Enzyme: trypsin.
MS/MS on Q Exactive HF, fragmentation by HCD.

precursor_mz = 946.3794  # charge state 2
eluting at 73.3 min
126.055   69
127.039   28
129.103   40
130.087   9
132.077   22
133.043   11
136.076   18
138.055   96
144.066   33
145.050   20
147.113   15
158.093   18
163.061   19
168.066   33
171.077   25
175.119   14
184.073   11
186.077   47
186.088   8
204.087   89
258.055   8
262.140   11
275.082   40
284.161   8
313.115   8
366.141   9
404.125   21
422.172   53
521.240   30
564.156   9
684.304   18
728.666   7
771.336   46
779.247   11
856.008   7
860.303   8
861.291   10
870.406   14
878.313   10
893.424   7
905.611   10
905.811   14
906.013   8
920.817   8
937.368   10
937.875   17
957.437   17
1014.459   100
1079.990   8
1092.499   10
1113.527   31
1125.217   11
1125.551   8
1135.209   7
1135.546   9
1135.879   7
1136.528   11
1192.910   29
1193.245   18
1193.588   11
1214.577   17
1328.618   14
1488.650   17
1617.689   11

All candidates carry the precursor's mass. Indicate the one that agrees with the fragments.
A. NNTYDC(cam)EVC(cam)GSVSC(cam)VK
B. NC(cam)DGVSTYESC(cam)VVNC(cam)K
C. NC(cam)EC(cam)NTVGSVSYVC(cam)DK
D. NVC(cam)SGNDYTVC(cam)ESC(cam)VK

Final answer: C, NC(cam)EC(cam)NTVGSVSYVC(cam)DK. Matching the b and y ions to the spectrum gives 1 for A, 3 for B, 19 for C and 1 for D.

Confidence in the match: 99%
Fragment annotation:
  129.103 y1-18
  130.087 y1-17
  133.043 immonium C(cam)
  136.076 immonium Y
  147.113 y1
  258.055 b2-17
  262.140 y2
  275.082 b2
  404.125 b3
  422.172 y3
  521.240 y4
  564.156 b4
  684.304 y5
  771.336 y6
  779.247 b6
  860.303 b7-18
  861.291 b7-17
  870.406 y7
  878.313 b7
  937.875 prec-17^2+
  957.437 y8
  1014.459 y9
  1113.527 y10
  1214.577 y11
  1328.618 y12
  1488.650 y13
  1617.689 y14